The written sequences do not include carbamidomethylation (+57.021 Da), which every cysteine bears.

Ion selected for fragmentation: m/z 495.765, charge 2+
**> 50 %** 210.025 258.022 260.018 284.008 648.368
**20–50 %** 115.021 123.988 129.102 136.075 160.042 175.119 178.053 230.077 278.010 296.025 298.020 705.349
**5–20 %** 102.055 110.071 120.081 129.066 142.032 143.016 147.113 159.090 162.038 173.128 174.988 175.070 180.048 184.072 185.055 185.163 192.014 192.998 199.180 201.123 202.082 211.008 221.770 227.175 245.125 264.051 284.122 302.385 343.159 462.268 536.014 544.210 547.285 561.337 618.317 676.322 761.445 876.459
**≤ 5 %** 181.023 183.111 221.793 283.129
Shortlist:
- NDISVTVSR (99%)
Mods: none; Matched intensity: 20%; Backbone bonds with an ion: 5 of 8; Measured neutral mass: 989.515 Da; Order not shown by the fragments: N1-D2, T6-S8
Peaks accounted for: 175.12 = y1, 202.08 = a2, 230.08 = b2, 245.13 = y2-NH3, 343.16 = b3, 462.27 = y4, 561.34 = y5, 648.37 = y6, 761.45 = y7

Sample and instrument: Peptides were generated by digestion with trypsin. Spectra from Orbitrap Fusion. Fragment peaks have been charge-reduced to 1+ wherever their charge could be determined.